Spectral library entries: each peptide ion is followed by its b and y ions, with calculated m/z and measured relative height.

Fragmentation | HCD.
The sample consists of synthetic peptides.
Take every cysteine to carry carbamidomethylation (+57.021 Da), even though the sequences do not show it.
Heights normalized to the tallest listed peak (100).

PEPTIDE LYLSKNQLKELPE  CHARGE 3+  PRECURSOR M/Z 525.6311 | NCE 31
148.060 (rel. 17) "y1"
245.113 (rel. 100) "y2"
277.155 (rel. 29) "b2"
358.197 (rel. 4) "y3"
390.239 (rel. 2) "b3"
549.811 (rel. 4) "y9++"
593.327 (rel. 11) "y10++"
609.348 (rel. 9) "b10++"
615.335 (rel. 5) "y5"
649.869 (rel. 27) "y11++"
665.890 (rel. 9) "b11++"
728.419 (rel. 4) "y6"
731.401 (rel. 10) "y12++"
847.467 (rel. 2) "b7"
856.477 (rel. 2) "y7"
960.551 (rel. 1) "b8"
970.520 (rel. 1) "y8"
1217.689 (rel. 4) "b10"

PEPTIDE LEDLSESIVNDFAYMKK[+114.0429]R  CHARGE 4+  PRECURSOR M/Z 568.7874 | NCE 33
175.119 (rel. 8) "y1"
243.134 (rel. 15) "b2"
338.700 (rel. 2) "y4++"
358.161 (rel. 24) "b3"
417.257 (rel. 10) "y2"
420.231 (rel. 6) "y5++"
455.750 (rel. 8) "y6++"
471.245 (rel. 8) "b4"
529.284 (rel. 24) "y7++"
545.352 (rel. 12) "y3"
558.277 (rel. 9) "b5"
586.798 (rel. 23) "y8++"
643.819 (rel. 98) "y9++"
676.392 (rel. 24) "y4"
687.320 (rel. 5) "b6"
693.353 (rel. 100) "y10++"
749.895 (rel. 12) "y11++"
774.352 (rel. 12) "b7"
793.411 (rel. 13) "y12++"
839.456 (rel. 32) "y5"
857.933 (rel. 8) "y13++"
901.449 (rel. 3) "y14++"
910.493 (rel. 25) "y6"
1057.561 (rel. 10) "y7"
1172.588 (rel. 7) "y8"
1286.631 (rel. 6) "y9"
1385.699 (rel. 2) "y10"

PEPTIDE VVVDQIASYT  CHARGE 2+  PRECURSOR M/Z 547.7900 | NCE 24
120.066 (rel. 100) "y1"
199.144 (rel. 72) "b2"
283.129 (rel. 52) "y2"
298.213 (rel. 10) "b3"
370.161 (rel. 13) "y3"
413.239 (rel. 3) "b4"
441.198 (rel. 15) "y4"
541.298 (rel. 15) "b5"
554.282 (rel. 8) "y5"
654.382 (rel. 30) "b6"
725.419 (rel. 21) "b7"
812.451 (rel. 23) "b8"
896.436 (rel. 8) "y8"
975.515 (rel. 13) "b9"

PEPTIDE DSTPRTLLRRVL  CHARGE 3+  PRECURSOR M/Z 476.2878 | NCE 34
132.102 (rel. 33) "y1"
203.066 (rel. 100) "b2"
387.271 (rel. 11) "y3"
435.798 (rel. 33) "y7++"
562.375 (rel. 44) "y9++"
598.847 (rel. 22) "b10++"

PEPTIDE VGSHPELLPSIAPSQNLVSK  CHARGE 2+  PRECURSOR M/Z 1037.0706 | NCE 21
234.145 (rel. 5) "y2"
333.213 (rel. 3) "y3"
381.188 (rel. 34) "b4"
446.297 (rel. 2) "y4"
607.283 (rel. 5) "b6"
720.367 (rel. 17) "b7"
814.426 (rel. 2) "b16++"
833.452 (rel. 100) "b8"
846.980 (rel. 18) "y16++"
870.968 (rel. 17) "b17++"
872.484 (rel. 26) "y8"
915.510 (rel. 8) "y17++"
920.502 (rel. 21) "b18++"
930.504 (rel. 3) "b9"
943.521 (rel. 23) "y9"
959.026 (rel. 6) "y18++"
964.018 (rel. 9) "b19++"
987.536 (rel. 3) "y19++"
1130.620 (rel. 17) "b11"
1201.658 (rel. 28) "b12"
1240.690 (rel. 89) "y12"
1353.774 (rel. 12) "y13"
1466.858 (rel. 3) "y14"
1513.801 (rel. 3) "b15"
1692.953 (rel. 28) "y16"
1740.928 (rel. 4) "b17"
1839.996 (rel. 4) "b18"

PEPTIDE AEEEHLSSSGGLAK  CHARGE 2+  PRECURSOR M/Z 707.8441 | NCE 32
147.113 (rel. 33) "y1"
201.087 (rel. 33) "b2"
218.150 (rel. 39) "y2"
330.130 (rel. 14) "b3"
331.234 (rel. 6) "y3"
388.255 (rel. 6) "y4"
445.277 (rel. 8) "y5"
459.172 (rel. 5) "b4"
478.762 (rel. 49) "y10++"
532.309 (rel. 10) "y6"
542.731 (rel. 4) "b11++"
543.283 (rel. 12) "y11++"
596.231 (rel. 45) "b5"
607.804 (rel. 27) "y12++"
619.341 (rel. 19) "y7"
672.326 (rel. 11) "y13++"
706.373 (rel. 100) "y8"
709.315 (rel. 40) "b6"
796.347 (rel. 13) "b7"
819.457 (rel. 64) "y9"
883.379 (rel. 3) "b8"
956.516 (rel. 33) "y10"
970.411 (rel. 2) "b9"
1027.433 (rel. 2) "b10"
1084.454 (rel. 30) "b11"
1197.538 (rel. 18) "b12"
1214.601 (rel. 8) "y12"
1268.575 (rel. 13) "b13"

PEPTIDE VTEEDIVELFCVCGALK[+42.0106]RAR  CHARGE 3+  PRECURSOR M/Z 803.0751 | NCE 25
201.123 (rel. 33) "b2"
459.209 (rel. 6) "b4"
574.235 (rel. 4) "b5"
616.821 (rel. 4) "y10++"
687.320 (rel. 6) "b6"
690.355 (rel. 25) "y11++"
746.897 (rel. 23) "y12++"
811.419 (rel. 61) "y13++"
860.953 (rel. 90) "y14++"
917.495 (rel. 41) "y15++"
975.008 (rel. 64) "y16++"
1039.530 (rel. 54) "y17++"
1104.051 (rel. 100) "y18++"
1154.575 (rel. 35) "y19++"

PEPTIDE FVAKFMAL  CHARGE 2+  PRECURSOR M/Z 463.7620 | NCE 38
132.102 (rel. 100) "y1"
203.139 (rel. 38) "y2"
247.144 (rel. 46) "b2"
318.181 (rel. 18) "b3"
334.180 (rel. 5) "y3"
446.276 (rel. 34) "b4"
481.248 (rel. 5) "y4"
593.345 (rel. 23) "b5"
609.343 (rel. 11) "y5"
680.380 (rel. 19) "y6"
724.385 (rel. 8) "b6"
779.448 (rel. 4) "y7"

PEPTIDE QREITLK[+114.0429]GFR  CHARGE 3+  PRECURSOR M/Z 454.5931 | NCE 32
175.119 (rel. 18) "y1"
207.608 (rel. 2) "b3++"
285.167 (rel. 3) "b2"
311.177 (rel. 5) "y4++"
314.674 (rel. 3) "b5++"
322.187 (rel. 9) "y2"
367.719 (rel. 5) "y5++"
379.209 (rel. 100) "y3"
414.210 (rel. 18) "b3"
527.294 (rel. 23) "b4"
594.330 (rel. 2) "b9++"
617.357 (rel. 6) "y9++"
621.347 (rel. 59) "y4"
628.341 (rel. 38) "b5"
734.431 (rel. 23) "y5"
741.425 (rel. 24) "b6"
835.478 (rel. 10) "y6"

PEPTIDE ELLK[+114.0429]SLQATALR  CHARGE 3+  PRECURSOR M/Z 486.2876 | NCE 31
175.119 (rel. 20) "y1"
230.648 (rel. 4) "y4++"
243.134 (rel. 16) "b2"
288.203 (rel. 10) "y2"
359.240 (rel. 19) "y3"
460.288 (rel. 53) "y4"
531.325 (rel. 100) "y5"
551.322 (rel. 16) "y9++"
607.864 (rel. 11) "y10++"
659.383 (rel. 63) "y6"
685.388 (rel. 4) "b5"
772.468 (rel. 10) "y7"
798.472 (rel. 7) "b6"
859.500 (rel. 14) "y8"

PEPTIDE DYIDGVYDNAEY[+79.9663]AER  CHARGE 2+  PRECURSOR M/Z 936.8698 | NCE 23
175.119 (rel. 5) "y1"
279.098 (rel. 40) "b2"
392.182 (rel. 6) "b3"
564.230 (rel. 7) "b5"
618.228 (rel. 8) "y4"
663.298 (rel. 25) "b6"
747.271 (rel. 7) "y5"
797.825 (rel. 25) "y13++"
818.308 (rel. 16) "y6"
932.351 (rel. 8) "y7"
1047.378 (rel. 37) "y8"
1210.441 (rel. 100) "y9"
1309.510 (rel. 7) "y10"
1366.531 (rel. 22) "y11"
1481.558 (rel. 32) "y12"

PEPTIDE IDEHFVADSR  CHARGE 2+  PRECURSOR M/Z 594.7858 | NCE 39
175.119 (rel. 12) "y1"
229.118 (rel. 7) "b2"
262.151 (rel. 100) "y2"
377.178 (rel. 3) "y3"
416.209 (rel. 7) "y7++"
448.215 (rel. 9) "y4"
495.220 (rel. 8) "b4"
538.244 (rel. 1) "y9++"
547.283 (rel. 27) "y5"
642.288 (rel. 4) "b5"
694.352 (rel. 40) "y6"
741.357 (rel. 1) "b6"
831.411 (rel. 6) "y7"
960.453 (rel. 3) "y8"
1075.480 (rel. 3) "y9"

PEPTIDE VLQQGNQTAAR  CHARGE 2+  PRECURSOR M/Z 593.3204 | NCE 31
175.119 (rel. 9) "y1"
213.160 (rel. 16) "b2"
246.156 (rel. 12) "y2"
317.193 (rel. 19) "y3"
341.218 (rel. 13) "b3"
418.241 (rel. 25) "y4"
487.244 (rel. 8) "y9++"
546.299 (rel. 13) "y5"
660.342 (rel. 21) "y6"
717.364 (rel. 99) "y7"
845.422 (rel. 100) "y8"
973.481 (rel. 68) "y9"

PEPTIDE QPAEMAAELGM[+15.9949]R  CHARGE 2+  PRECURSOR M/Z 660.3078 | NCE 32
175.119 (rel. 24) "y1"
226.119 (rel. 7) "b2"
297.156 (rel. 9) "b3"
322.154 (rel. 7) "y2"
379.176 (rel. 39) "y3"
426.198 (rel. 3) "b4"
492.260 (rel. 45) "y4"
596.278 (rel. 8) "y11++"
621.302 (rel. 45) "y5"
692.340 (rel. 86) "y6"
763.377 (rel. 100) "y7"
894.417 (rel. 50) "y8"
941.440 (rel. 5) "b9"
1023.460 (rel. 12) "y9"
1094.497 (rel. 28) "y10"